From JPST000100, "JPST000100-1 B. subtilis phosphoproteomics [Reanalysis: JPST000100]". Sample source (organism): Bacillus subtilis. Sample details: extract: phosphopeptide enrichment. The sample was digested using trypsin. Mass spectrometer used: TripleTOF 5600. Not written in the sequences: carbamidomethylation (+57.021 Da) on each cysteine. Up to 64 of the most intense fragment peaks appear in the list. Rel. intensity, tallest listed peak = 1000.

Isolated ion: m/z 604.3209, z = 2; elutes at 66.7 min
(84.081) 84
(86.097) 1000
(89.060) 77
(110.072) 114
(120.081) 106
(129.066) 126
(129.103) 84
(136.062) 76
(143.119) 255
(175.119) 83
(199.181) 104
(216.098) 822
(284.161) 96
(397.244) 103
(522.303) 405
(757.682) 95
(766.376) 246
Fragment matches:
| m/z | ion |
|---|---|
| 86.10 | L/I immonium |
| 120.08 | F immonium |
| 175.12 | y(1)+ |
| 216.10 | b(2)+ |
| 522.30 | y(4)+ |
| 766.38 | y(6)+ |
Top candidate: TNLLEDLSFR, 0.90
Formula: C53H86N14O18; Mass error: +2.3 ppm; Matched intensity: 69%; Protein: Tyrosine--tRNA ligase 1 (tyrS1, P22326); Residues: 2-11; Observed mass: 1206.627 Da; Stretches of unproven order: T1-N2, E5-D6, L7-F9